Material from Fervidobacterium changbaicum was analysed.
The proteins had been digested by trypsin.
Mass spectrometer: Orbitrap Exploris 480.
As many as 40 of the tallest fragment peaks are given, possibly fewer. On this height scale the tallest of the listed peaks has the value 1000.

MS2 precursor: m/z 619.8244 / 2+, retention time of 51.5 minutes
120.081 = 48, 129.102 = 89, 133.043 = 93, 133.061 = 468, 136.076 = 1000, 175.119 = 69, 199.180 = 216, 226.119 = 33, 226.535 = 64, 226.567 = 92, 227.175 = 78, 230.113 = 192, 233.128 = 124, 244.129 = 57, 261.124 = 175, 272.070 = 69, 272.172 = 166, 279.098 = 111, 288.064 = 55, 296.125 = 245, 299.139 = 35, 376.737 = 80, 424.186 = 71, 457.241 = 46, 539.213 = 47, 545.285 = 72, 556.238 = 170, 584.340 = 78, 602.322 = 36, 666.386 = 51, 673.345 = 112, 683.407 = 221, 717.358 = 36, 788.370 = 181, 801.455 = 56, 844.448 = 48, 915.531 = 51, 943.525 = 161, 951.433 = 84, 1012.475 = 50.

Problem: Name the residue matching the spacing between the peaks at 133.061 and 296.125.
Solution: Observed 163.064, residue mass 163.063, matched to tyrosine (Y).

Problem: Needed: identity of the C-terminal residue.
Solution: N, that is, asparagine.

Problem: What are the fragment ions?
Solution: {"136.076": "Imm-Y", "133.061": "y1", "296.125": "y2", "683.407": "b6", "199.180": "a2", "261.124": "internal PY", "556.238": "y4", "943.525": "b8", "233.128": "internal PY-CO", "279.098": "y2-NH3", "584.340": "b5", "227.175": "b2", "545.285": "b9-NH3 2+", "424.186": "internal PYY", "244.129": "internal DK", "915.531": "a8", "666.386": "b6-NH3", "1012.475": "y8", "539.213": "y4-NH3", "457.241": "internal DKNV"}

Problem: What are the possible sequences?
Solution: LLDKNVPYYN, probability 99%

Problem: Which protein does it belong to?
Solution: Diguanylate cyclase (CBS1_03215, A0ABX5QQU9), residues 183 to 192.